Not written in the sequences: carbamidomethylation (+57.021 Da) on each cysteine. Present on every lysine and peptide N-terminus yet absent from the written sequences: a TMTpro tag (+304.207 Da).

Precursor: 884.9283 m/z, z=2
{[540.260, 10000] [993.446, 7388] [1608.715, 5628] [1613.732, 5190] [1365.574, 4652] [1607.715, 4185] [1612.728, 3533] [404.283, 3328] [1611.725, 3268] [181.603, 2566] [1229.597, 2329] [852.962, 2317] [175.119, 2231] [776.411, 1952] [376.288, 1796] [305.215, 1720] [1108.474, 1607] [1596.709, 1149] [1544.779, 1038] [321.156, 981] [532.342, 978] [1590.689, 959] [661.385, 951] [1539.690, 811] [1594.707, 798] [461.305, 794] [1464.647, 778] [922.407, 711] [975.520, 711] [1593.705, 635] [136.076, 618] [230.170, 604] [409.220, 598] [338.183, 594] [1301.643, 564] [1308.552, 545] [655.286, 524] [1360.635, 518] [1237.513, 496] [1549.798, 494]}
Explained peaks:
175.119 y1
338.183 y2
409.220 y3
540.260 y4
655.286 y5
922.407 y8
993.446 y9
1108.474 y10
1237.513 y11
1308.552 y12
1365.574 y13
404.283 b1
461.305 b2
532.342 b3
661.385 b4
776.411 b5
1229.597 b10
1360.635 b11
321.156 y2-NH3
376.288 a1
136.076 immonium Y
305.215 intact tag
Top candidate: VGAEDAD[Dehydrated]GIDMAYR
Probability correct: 80%
Not ruled out: VGAEDADGID[Dehydrated]MAYR (prob. 5%)
These differ only in where the modification sits.
Organism: Mus musculus | Observed mass: 1767.842 Da

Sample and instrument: Organism: Mus musculus. Experimental condition: multiplex: pooled TMTpro-16plex channels of mixed experimental conditions. Enzyme: trypsin. Instrument: Orbitrap Eclipse; fragmentation: HCD.